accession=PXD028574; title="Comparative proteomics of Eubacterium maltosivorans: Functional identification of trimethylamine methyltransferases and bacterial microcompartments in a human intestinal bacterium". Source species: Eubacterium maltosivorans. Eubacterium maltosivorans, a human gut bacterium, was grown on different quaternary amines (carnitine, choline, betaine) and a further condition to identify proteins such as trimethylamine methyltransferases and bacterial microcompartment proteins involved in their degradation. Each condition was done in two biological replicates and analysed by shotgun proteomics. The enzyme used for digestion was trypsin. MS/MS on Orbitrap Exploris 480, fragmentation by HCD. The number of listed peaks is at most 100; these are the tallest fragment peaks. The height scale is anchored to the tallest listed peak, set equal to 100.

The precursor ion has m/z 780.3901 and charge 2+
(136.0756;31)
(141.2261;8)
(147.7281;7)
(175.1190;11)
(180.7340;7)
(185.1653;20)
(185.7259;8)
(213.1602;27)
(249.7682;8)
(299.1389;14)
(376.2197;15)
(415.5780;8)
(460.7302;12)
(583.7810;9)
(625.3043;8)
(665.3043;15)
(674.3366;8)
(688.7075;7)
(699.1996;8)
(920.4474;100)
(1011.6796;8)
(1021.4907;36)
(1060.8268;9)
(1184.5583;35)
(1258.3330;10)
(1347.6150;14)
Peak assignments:
ion	m/z
y1+	175.12
y8+	920.45
y8++	460.73
y9+	1021.49
y10+	1184.56
y11+	1347.62
b2+	213.16
b3+	376.22
y10-H2O++	583.78
y11-H2O++	665.30
a2+	185.17
Imm-Y	136.08
Best candidate: LVYYTPTFDDAVR
Confidence: 90%
Competing matches: none
Modified residues: none
Chemical formula: C73H106N16O22
Share of listed intensity explained: 73%
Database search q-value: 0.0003
Source protein: FAD-dependent oxidoreductase (CPZ25_013115, A0A4P9C9P2)
Position in protein: 253-265